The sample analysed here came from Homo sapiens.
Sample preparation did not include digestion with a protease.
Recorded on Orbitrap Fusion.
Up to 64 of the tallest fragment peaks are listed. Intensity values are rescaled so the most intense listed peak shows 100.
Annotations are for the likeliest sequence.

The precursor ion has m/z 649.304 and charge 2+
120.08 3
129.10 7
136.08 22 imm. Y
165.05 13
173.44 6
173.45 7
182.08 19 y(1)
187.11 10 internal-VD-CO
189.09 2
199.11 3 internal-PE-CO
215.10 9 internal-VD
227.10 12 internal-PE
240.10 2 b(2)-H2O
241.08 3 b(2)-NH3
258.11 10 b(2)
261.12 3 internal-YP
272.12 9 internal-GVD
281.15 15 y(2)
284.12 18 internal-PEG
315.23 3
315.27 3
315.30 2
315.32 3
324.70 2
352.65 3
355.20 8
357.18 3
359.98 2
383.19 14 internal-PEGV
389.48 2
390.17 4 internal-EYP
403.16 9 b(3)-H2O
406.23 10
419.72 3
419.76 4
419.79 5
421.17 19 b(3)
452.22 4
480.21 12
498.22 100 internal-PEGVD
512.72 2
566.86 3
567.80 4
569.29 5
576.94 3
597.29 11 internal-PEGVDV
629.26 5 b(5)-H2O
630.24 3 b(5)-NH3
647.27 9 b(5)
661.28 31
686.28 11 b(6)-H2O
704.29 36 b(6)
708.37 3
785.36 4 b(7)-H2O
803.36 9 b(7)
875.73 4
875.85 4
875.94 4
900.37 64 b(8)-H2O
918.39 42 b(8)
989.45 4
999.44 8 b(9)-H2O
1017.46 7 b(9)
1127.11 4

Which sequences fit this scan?
QEYPEGVDVVY, probability 0.99

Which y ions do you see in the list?
y1 and y2.

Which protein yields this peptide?
Prostaglandin reductase 3 (PTGR3, Q8N4Q0), residues 235 to 245.